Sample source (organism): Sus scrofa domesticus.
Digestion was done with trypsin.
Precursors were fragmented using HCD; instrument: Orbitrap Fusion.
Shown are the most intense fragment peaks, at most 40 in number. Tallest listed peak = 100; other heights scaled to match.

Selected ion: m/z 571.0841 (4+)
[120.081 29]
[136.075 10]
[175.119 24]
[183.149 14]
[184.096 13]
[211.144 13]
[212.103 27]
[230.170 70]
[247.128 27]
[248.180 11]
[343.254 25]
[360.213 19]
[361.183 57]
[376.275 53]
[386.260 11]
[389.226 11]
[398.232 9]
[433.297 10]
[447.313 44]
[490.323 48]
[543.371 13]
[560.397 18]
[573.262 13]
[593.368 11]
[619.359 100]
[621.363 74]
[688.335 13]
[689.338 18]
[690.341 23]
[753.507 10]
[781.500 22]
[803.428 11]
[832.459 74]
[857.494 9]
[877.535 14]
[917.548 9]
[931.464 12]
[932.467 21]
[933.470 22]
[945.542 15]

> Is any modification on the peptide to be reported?
Yes, record a TMT 6/10/11-plex tag on the N-terminus and a TMT 6/10/11-plex tag on K10.

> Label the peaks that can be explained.
y1 +R 175.119
y3 +GE 361.183
y5 +PD 573.262
y9 2+ 619.359
b1 +[+229.1629]-L 343.254
b2 +F 490.323
b3 +M 621.363
b5 +PN 832.459
b6 +L 945.542
a3 593.368
a6 917.548
internal IP-CO 183.149
internal IP 211.144
internal PN 212.103
internal PPK[+229.1629]IPD 877.535
F immonium 120.081
tag ion 230.170

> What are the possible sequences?
[+229.1629]-LFMPNLVPPK[+229.1629]IPDGER
Match confidence: 99%

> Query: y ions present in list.
y1, y3, y5 and y9.

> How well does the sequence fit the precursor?
m/z (calc) = 571.0840; error = +0.1 ppm.

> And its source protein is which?
Troponin T, cardiac muscle (Tnnt2, H8WGD3), residues 79 to 94.